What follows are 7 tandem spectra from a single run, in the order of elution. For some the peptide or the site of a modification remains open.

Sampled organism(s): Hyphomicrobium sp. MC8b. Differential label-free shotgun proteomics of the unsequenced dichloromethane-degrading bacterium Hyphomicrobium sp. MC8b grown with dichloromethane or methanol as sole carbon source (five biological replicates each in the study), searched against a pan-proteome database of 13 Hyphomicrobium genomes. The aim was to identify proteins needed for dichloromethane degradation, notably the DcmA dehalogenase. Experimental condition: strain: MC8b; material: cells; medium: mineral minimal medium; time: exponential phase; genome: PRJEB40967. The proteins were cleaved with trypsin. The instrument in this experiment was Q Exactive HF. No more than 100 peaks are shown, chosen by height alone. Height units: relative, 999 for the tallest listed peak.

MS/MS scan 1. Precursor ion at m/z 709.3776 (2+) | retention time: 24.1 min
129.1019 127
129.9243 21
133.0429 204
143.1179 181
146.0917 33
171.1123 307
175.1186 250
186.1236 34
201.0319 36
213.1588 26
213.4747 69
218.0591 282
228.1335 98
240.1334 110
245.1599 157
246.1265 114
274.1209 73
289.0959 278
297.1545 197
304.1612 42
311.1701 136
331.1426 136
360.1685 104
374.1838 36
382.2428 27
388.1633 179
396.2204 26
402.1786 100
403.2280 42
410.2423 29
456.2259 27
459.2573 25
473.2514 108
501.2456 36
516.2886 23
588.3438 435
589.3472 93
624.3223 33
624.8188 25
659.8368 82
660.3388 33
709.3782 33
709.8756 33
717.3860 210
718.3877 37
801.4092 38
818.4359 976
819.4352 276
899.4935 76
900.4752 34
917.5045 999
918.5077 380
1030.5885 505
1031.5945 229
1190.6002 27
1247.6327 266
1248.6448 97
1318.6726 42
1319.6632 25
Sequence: VAGC[Propionamide]VVTEGKVER (75%)
Measured neutral mass: 1416.741 Da
Marked peaks: 917.5045 [y8], 818.4359 [y7], 588.3438 [y5], 918.5077 [y8 13C], 171.1123 [b2], 819.4352 [y7 13C], 1247.6327 [y11], 175.1186 [y1], 717.3860 [y6], 143.1179 [a2], 331.1426 [GC[Propionamide]V internal], 246.1265 [C[Propionamide]V-28 internal], 473.2514 [a5], 402.1786 [b4], 228.1335 [b3], 1248.6448 [y11 13C], 589.3472 [y5 13C], 659.8368 [y12(2+)], 899.4935 [y8-18], 274.1209 [C[Propionamide]V internal], 304.1612 [y2], 1318.6726 [y12], 403.2280 [y3], 801.4092 [y7-17], 718.3877 [y6 13C], 374.1838 [a4], 501.2456 [b5], 186.1236 [GK internal], 900.4752 [y8-17], 709.8756 [precursor(2+) 13C], 709.3782 [precursor(2+)], 624.3223 [y11(2+)], 660.3388 [y12(2+) 13C], 1190.6002 [y10], 459.2573 [y8(2+)], 624.8188 [y11(2+) 13C]

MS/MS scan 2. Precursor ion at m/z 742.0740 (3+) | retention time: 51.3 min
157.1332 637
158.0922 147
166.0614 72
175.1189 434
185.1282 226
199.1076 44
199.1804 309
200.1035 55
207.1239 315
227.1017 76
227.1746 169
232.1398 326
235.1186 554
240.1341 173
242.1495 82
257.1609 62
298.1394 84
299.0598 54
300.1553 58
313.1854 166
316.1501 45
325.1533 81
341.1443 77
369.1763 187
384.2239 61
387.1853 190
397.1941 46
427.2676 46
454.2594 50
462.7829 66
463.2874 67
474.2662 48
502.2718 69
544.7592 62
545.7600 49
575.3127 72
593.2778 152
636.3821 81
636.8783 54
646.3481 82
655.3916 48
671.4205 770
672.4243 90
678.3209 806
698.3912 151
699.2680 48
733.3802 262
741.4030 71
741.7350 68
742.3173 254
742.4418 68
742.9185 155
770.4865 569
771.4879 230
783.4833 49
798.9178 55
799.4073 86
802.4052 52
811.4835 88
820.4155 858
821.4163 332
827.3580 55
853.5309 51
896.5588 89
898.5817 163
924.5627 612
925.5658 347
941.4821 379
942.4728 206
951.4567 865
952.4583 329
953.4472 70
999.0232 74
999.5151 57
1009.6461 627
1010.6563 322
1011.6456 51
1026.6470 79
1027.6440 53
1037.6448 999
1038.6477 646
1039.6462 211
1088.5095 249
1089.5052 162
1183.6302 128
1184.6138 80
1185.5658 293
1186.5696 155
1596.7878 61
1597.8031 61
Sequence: LLASDRVVALPHMSSATIEGR picked at isotope +1 (99%)
Modifications: none
Measured neutral mass: 2223.200 Da (M+1 peak)
Marked peaks: 951.4567 [y9], 820.4155 [y8], 175.1189 [y1], 821.4163 [y8 13C], 952.4583 [y9 13C], 232.1398 [y2], 199.1804 [a2], 1185.5658 [y11], 733.3802 [y7], 1088.5095 [y10], 227.1746 [b2], 1089.5052 [y10 13C], 1186.5696 [y11 13C], 593.2778 [y11(2+)], 158.0922 [y1-17], 646.3481 [y6], 999.0232 [y19(2+)], 575.3127 [y5], 741.7350 [precursor(3+)], 544.7592 [y10(2+)], 802.4052 [y8-18], 474.2662 [y4]
Looks chimeric with: ALDSLKPENDDQKVGINIVR, 3+, precursor 742.07. Ions: 185.1282 [b2], 300.1553 [b3], 387.1853 [b4], 671.4205 [y6], 770.4865 [y7], 898.5817 [y8]

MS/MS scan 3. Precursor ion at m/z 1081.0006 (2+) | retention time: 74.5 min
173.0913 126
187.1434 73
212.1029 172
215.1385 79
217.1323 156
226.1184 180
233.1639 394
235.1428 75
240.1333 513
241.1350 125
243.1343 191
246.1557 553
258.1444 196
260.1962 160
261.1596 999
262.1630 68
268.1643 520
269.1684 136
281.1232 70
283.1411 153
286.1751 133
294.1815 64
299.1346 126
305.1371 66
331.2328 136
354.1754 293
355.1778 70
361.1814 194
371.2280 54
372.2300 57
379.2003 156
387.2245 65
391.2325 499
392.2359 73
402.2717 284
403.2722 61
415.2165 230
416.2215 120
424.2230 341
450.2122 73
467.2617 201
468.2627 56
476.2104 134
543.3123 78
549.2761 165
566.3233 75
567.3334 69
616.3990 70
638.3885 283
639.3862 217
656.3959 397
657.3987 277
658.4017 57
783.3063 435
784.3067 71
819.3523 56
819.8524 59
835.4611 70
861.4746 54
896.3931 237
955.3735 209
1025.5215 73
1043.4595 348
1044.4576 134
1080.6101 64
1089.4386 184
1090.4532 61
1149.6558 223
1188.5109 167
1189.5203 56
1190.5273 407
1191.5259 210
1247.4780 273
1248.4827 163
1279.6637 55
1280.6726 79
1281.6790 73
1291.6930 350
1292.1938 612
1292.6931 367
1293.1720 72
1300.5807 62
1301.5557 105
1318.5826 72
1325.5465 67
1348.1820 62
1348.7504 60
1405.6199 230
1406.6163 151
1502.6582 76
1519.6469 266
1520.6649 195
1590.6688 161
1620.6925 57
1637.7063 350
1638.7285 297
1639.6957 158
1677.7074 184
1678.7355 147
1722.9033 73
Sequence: LFYVPTNHVC[Carbamidomethyl]MDYEPFK picked at isotope +1 (99%)
Modifications: carbamidomethylation on C10
Measured neutral mass: 2159.987 Da (M+1 peak)
Marked peaks: 261.1596 [b2], 391.2325 [y3], 233.1639 [a2], 1637.7063 [y13], 424.2230 [b3], 1089.4386 [y8], 1188.5109 [y9], 549.2761 [PTNHV internal], 392.2359 [y3 13C], 450.2122 [PTNH internal], 262.1630 [b2 13C], 1325.5465 [y10], 294.1815 [y2], 819.8524 [y13(2+) 13C], 1620.6925 [y13-17], 819.3523 [y13(2+)], 1189.5203 [y9 13C]

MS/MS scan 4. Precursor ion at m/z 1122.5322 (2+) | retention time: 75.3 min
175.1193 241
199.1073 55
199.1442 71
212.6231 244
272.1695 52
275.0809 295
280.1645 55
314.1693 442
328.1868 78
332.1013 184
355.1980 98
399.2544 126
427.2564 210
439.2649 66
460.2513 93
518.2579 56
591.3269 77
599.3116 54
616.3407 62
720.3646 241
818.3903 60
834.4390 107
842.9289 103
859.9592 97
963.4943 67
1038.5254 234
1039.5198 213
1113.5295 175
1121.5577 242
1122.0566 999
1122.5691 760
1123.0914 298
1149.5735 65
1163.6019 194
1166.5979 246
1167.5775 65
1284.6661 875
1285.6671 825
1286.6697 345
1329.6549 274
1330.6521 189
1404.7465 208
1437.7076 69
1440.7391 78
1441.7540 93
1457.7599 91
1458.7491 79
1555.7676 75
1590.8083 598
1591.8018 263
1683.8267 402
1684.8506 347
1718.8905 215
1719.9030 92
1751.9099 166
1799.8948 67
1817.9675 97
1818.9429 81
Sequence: NC[Carbamidomethyl]GLDPEKYQGFAFGVGLDR picked at isotope +1 (99%)
Modifications: carbamidomethylation on C2
Measured neutral mass: 2243.050 Da (M+1 peak)
Marked peaks: 1683.8267 [y15], 275.0809 [b2], 1329.6549 [y12], 1166.5979 [y11], 175.1193 [y1], 720.3646 [y13-18(2+)], 1038.5254 [y10], 1039.5198 [y10 13C], 1330.6521 [y12 13C], 332.1013 [b3], 1113.5295 [precursor-17(2+)], 834.4390 [y8], 355.1980 [PEK internal], 1441.7540 [y13-17 13C], 460.2513 [y4], 1457.7599 [y13], 1440.7391 [y13-17], 963.4943 [y9-18], 1149.5735 [y11-17], 616.3407 [y6], 518.2579 [PEKY internal], 599.3116 [y6-17]

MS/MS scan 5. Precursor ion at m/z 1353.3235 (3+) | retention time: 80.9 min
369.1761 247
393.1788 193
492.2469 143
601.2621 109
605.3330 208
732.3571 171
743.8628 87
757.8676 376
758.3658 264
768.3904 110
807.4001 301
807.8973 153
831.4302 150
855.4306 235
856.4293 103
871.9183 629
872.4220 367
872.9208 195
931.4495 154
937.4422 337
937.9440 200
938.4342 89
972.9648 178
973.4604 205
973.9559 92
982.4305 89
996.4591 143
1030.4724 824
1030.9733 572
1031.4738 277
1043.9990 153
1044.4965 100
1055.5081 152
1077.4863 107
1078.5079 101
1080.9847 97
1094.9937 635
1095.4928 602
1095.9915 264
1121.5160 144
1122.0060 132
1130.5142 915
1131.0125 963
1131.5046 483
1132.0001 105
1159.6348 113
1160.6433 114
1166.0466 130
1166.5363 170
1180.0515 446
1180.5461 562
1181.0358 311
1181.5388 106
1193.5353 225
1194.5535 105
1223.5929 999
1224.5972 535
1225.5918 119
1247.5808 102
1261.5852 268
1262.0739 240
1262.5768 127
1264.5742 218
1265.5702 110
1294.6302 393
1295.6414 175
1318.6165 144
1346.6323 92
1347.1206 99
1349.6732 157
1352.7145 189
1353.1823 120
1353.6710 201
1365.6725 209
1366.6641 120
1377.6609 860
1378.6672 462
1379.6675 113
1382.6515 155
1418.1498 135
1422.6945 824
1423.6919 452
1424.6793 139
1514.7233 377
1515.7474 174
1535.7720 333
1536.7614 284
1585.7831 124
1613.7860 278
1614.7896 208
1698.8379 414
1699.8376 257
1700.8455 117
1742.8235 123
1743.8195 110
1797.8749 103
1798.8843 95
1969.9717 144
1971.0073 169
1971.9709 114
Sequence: TVAVYSDADRDALHVDMADEAVHIGPAPAAQSYLLMDK picked at isotope +2 (35%)
Measured neutral mass: 4056.949 Da (M+2 peak)
Marked peaks: 1377.6609 [b13], 1378.6672 [b13 13C], 1514.7233 [b14], 757.8676 [b14(2+)], 807.4001 [b8], 1613.7860 [b15], 758.3658 [b14(2+) 13C], 1193.5353 [b11], 1264.5742 [b12], 1614.7896 [b15 13C], 393.1788 [y3], 1349.6732 [a13], 1585.7831 [a15], 1379.6675 [b13 13C2], 1265.5702 [b12 13C], 1078.5079 [b10], 1346.6323 [precursor-18(3+)]

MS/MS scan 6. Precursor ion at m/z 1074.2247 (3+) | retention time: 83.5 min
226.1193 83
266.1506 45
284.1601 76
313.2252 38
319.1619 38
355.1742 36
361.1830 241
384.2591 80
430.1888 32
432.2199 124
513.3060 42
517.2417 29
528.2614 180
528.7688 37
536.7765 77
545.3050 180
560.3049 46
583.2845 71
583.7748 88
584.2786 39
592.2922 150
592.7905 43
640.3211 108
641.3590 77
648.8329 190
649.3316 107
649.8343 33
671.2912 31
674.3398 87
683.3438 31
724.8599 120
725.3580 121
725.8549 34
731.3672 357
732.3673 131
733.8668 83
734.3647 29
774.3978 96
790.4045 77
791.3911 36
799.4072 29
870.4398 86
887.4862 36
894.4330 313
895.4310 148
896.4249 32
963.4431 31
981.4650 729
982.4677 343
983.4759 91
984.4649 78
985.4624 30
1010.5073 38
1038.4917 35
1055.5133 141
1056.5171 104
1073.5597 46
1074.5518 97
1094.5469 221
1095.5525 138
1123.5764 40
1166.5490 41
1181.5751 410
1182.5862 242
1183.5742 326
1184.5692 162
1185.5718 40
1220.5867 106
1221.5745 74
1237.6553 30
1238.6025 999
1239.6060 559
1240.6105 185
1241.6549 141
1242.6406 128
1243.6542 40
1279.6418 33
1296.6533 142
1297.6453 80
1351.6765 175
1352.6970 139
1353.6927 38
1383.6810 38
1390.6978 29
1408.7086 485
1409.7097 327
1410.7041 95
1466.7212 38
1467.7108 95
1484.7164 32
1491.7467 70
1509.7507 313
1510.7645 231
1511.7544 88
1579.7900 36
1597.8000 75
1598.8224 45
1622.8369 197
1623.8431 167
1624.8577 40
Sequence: E[Methyl]ALSKQD[Methyl]ANAQLSTILTGIGSLSYGELAGER (25%); else EALSK[Methyl]QD[Methyl]ANAQLSTILTGIGSLSYGELAGER (10%); else E[Methyl]ALSK[Methyl]QDANAQLSTILTGIGSLSYGELAGER (5%)
Localization is not certain.
Measured neutral mass: 3219.652 Da
Marked peaks (first sequence): 1238.6025 [y12], 981.4650 [y9], 1239.6060 [y12 13C], 1408.7086 [y14], 1181.5751 [y11], 731.3672 [y7], 982.4677 [y9 13C], 1409.7097 [y14 13C], 894.4330 [y8], 1509.7507 [y15], 1182.5862 [y11 13C], 361.1830 [y3], 1510.7645 [y15 13C], 1094.5469 [y10], 1622.8369 [y16], 1240.6105 [y12 13C2], 545.3050 [y5], 1351.6765 [y13], 1623.8431 [y16 13C], 895.4310 [y8 13C], 1095.5525 [y10 13C], 732.3673 [y7 13C], 432.2199 [y4], 1220.5867 [y12-18], 1410.7041 [y14 13C2], 983.4759 [y9 13C2], 674.3398 [y6], 1221.5745 [y12-17], 1491.7467 [y15-18], 1624.8577 [y16 13C2], 963.4431 [y9-18], 1390.6978 [y14-18]

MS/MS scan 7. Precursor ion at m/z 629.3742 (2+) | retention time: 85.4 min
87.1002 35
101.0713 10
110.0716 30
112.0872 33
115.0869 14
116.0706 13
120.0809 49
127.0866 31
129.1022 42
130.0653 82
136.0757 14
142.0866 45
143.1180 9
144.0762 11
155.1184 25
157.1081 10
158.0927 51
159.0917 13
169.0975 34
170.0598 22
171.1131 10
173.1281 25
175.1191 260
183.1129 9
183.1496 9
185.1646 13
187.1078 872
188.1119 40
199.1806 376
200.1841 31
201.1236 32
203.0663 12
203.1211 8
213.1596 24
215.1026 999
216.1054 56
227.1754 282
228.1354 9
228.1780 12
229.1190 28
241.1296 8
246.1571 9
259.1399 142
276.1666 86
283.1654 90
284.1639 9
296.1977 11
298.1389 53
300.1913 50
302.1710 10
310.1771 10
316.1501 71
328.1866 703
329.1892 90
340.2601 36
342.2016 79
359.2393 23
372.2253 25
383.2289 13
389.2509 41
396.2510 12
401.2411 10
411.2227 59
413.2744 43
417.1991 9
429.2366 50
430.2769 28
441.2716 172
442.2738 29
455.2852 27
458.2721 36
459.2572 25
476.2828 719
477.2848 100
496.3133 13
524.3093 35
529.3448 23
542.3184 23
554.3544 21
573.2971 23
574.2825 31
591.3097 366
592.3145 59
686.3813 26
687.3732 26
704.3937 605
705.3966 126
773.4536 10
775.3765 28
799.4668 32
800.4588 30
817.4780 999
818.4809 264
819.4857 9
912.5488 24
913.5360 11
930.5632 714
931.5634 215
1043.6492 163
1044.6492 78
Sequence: unidentified
Measured neutral mass: 1256.734 Da